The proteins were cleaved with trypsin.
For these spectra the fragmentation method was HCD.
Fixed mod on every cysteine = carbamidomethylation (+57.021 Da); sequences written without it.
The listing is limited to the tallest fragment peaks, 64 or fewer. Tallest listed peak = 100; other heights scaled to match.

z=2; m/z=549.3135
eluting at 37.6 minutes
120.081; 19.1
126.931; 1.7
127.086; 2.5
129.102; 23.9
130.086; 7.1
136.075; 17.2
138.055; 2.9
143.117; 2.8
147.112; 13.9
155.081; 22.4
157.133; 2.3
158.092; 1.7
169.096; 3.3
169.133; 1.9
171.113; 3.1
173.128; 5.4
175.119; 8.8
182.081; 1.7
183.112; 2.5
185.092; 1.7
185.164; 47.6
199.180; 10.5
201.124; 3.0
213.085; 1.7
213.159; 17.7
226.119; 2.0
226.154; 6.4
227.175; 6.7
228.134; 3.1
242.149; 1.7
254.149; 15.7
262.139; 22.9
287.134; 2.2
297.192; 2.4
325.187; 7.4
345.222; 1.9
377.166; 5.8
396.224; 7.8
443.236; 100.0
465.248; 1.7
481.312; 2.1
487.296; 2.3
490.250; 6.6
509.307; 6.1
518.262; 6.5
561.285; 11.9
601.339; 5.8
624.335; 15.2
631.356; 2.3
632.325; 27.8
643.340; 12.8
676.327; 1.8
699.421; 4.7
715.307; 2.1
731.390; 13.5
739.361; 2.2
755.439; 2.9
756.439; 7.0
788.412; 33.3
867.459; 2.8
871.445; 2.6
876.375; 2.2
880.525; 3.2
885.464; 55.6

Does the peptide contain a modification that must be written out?
Nope.

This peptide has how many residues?
Its length is 11 residues.

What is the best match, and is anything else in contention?
VLPGVAALDDK
Est. probability: 99%

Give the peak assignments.
127.09 int(PG-CO)
129.10 y1-H2O
130.09 y1-NH3
143.12 int(VA-CO)
147.11 y1
155.08 int(PG)
171.11 int(VA)
185.16 a2
213.16 b2
228.13 int(GVA)
242.15 int(VAA)
254.15 int(PGV)
262.14 y2
325.19 int(PGVA)
377.17 y3
396.22 int(PGVAA)
443.24 y9(2+)
490.25 y4
509.31 int(PGVAAL)
561.29 y5
632.33 y6
731.39 y7
788.41 y8
867.46 y9-H2O
885.46 y9

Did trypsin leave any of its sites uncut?
Zero.

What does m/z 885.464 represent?
The signal at m/z 885.464 is annotated y9: the last 9 residues (PGVAALDDK), charge 1+.

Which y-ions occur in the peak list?
y1, y2, y3, y4, y5, y6, y7, y8 and y9.